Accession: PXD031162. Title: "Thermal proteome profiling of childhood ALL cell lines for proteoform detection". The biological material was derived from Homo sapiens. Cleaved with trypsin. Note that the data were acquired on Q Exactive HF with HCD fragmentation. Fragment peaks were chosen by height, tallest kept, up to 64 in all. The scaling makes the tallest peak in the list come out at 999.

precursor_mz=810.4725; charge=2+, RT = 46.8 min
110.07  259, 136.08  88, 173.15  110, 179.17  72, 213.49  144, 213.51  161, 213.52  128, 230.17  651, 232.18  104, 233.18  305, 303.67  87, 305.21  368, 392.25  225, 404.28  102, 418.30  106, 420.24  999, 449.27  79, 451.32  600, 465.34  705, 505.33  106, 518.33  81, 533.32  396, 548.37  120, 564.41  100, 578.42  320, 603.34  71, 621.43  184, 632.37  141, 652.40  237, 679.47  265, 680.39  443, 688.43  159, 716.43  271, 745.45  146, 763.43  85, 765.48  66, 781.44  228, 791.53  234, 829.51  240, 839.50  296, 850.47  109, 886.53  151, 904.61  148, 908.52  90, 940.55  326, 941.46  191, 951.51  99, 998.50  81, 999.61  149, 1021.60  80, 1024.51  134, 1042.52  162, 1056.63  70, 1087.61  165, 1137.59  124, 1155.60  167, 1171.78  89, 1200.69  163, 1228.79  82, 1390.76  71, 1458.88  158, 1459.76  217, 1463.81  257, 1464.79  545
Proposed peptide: (tmtpro)-DLFTC(pam)TIK(tmtpro)
Reliability: 0.75
Also possible: none of these [0.25]
Neutral mass: 1618.930 Da
Explained peaks:
b1+	420.24
y1+	451.32
b3+	680.39
b2+	533.32
cleaved tag	305.21
y5+	940.55
y4+	839.50
a3+	652.40
b4+	781.44
a1+	392.25
y6+	1087.61
y7+	1200.69
a2+	505.33
y2+	564.41
b4-H2O+	763.43